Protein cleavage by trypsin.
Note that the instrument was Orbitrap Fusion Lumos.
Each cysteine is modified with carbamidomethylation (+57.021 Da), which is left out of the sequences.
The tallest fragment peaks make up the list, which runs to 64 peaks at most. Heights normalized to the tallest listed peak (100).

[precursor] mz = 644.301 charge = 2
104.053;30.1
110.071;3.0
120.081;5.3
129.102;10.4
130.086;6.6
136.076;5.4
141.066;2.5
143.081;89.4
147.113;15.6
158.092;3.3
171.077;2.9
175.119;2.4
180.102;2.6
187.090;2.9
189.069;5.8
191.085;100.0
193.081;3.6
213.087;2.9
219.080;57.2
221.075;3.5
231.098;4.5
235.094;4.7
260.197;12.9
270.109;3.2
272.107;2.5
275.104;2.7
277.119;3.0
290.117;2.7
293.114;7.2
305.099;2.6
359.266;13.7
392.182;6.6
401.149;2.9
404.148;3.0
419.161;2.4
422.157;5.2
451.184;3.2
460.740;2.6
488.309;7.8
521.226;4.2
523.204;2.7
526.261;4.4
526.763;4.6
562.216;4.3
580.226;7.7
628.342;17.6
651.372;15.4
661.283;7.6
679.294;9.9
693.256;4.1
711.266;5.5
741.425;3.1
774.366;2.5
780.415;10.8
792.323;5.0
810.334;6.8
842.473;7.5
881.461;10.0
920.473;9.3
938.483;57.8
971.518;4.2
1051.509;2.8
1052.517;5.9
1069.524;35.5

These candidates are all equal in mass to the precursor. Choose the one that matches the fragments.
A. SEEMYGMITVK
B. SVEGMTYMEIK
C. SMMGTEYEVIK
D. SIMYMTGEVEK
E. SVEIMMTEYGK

It's C: SMMGTEYEVIK. How many b and y ions match? 1 for A, 2 for B, 10 for C, 1 for D and 1 for E.

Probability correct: 99%
Peak assignments:
mz,ion
104.053,imm M
129.102,y1-H2O
130.086,y1-NH3
136.076,imm Y
147.113,y1
189.069,internal-MG
191.085,a2
213.087,internal-TE-H2O
219.080,b2
231.098,internal-TE
260.197,y2
272.107,internal-MGT-H2O
275.104,internal-EY-H2O
290.117,internal-MGT
293.114,internal-EY
359.266,y3
392.182,internal-YEV
404.148,internal-EYE-H2O
419.161,internal-MGTE
422.157,internal-EYE
451.184,internal-GTEY
460.740,y8-H2O++
488.309,y4
521.226,internal-EYEV
523.204,internal-TEYE
526.261,y9-H2O++
526.763,y9-H2O++ M+1
651.372,y5
780.415,y6
881.461,y7
920.473,y8-H2O
938.483,y8
1051.509,y9-H2O
1069.524,y9